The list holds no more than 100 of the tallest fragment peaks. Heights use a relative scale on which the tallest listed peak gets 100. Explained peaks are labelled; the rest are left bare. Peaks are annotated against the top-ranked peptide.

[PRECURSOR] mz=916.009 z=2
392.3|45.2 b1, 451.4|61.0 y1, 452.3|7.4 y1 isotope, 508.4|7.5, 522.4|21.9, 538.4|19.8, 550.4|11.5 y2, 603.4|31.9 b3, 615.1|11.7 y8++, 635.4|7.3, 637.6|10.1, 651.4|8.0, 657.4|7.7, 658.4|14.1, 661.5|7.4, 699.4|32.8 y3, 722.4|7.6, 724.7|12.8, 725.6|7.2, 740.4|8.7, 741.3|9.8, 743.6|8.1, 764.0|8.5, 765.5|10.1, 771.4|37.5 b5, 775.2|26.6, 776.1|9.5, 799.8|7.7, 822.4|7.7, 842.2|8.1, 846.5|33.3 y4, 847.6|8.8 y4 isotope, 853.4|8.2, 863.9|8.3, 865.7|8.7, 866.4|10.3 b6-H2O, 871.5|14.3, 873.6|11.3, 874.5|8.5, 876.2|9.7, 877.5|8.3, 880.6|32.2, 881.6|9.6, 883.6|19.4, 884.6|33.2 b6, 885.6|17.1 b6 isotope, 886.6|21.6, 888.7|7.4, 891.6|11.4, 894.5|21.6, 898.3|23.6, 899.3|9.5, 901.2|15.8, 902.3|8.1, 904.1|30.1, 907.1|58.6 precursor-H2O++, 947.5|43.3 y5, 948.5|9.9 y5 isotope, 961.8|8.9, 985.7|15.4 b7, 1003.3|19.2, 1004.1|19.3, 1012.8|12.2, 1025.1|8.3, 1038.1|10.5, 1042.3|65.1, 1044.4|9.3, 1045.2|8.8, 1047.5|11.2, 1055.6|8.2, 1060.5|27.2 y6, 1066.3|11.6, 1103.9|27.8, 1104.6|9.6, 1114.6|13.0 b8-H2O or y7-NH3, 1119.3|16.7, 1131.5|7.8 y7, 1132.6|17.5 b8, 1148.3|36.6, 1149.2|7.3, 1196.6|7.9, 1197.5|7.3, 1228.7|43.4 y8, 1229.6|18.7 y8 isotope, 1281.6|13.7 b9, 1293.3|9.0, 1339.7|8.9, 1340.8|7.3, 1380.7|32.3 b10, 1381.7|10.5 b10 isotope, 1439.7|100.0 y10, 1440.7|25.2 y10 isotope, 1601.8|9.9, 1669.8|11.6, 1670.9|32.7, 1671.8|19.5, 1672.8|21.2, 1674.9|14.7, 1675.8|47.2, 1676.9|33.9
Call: [TMTpro]-SPNPALTFC[Methylthio]VK[TMTpro] (prob. 99%)
Modifications: a TMTpro tag on the N-terminus, methylthio (MMTS) blocking on C9 and a TMTpro tag on K11
Molecular formula: C70[13C]14H137N15[15N]4O21S2
Monoisotopic mass: 1830.0029 Da
Intensity explained: 43%
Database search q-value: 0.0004
From protein: Pleckstrin homology-like domain family B member 1 (PHLDB1, Q86UU1)
Position in protein: 1332-1342
Taxon: Homo sapiens
Measured neutral mass: 1830.003 Da

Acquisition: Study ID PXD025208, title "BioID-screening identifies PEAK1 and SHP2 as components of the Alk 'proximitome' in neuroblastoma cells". Species of origin: Homo sapiens. Recorded for this sample: strain: neuroblastoma cell line expressing inducible ALK-BirA*; material: cells; extract: streptavidin pull-down of biotinylated proteins. Cleavage enzyme: trypsin. The spectra come from Orbitrap Fusion Lumos, and fragmentation was by CID. MS2 resolution: low (0.5 m/z tolerance).